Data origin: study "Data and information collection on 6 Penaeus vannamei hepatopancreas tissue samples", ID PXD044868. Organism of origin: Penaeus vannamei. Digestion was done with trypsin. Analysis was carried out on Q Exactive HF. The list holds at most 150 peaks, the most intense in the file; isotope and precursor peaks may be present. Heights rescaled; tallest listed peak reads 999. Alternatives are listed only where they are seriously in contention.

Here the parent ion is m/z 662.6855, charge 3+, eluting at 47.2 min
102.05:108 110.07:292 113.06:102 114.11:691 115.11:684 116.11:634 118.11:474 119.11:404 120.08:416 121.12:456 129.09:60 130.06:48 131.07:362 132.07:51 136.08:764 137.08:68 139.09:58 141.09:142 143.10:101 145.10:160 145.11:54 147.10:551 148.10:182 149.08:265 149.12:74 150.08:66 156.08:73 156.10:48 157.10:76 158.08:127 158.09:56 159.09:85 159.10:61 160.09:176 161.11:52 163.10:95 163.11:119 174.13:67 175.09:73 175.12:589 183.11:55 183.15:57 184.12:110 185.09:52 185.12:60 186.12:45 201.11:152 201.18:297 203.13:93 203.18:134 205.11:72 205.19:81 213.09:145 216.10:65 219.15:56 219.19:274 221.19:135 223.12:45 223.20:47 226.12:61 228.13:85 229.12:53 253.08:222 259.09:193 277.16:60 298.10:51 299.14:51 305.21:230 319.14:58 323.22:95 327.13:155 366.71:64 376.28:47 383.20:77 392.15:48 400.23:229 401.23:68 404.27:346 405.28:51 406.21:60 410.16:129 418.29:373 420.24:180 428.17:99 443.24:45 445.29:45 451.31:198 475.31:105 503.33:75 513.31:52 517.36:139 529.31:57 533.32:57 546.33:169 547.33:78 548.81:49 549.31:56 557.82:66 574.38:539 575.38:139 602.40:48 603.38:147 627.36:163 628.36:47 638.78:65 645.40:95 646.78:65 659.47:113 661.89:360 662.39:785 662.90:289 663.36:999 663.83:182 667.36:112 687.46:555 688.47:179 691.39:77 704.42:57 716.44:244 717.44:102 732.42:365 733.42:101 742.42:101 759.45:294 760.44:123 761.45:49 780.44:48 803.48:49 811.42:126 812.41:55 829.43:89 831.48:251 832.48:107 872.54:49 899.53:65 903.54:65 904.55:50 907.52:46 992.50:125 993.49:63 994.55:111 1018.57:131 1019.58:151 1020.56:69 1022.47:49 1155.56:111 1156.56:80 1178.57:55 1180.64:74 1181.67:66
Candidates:
1. [iTRAQ8plex]-LGQEVYYW[Oxidation]NLPQR [75%]
2. anything else [25%]
Neutral mass: 1985.035 Da
Marked peaks:
m/z 102.05: immonium E
m/z 114.11: reporter ion
m/z 115.11: reporter ion
m/z 116.11: reporter ion
m/z 118.11: reporter ion
m/z 119.11: reporter ion
m/z 121.12: reporter ion
m/z 136.08: immonium Y
m/z 137.08: immonium Y isotope
m/z 158.09: y1-NH3
m/z 159.09: immonium W
m/z 175.12: y1
m/z 383.20: y3-NH3
m/z 400.23: y3
m/z 418.29: b1
m/z 475.31: b2
m/z 513.31: y4
m/z 603.38: b3
m/z 627.36: y5
m/z 628.36: y5 isotope
m/z 732.42: b4
m/z 733.42: b4 isotope
m/z 812.41: y6-NH3
m/z 829.43: y6
m/z 831.48: b5
m/z 992.50: y7
m/z 994.55: b6
m/z 1155.56: y8
m/z 1156.56: y8 isotope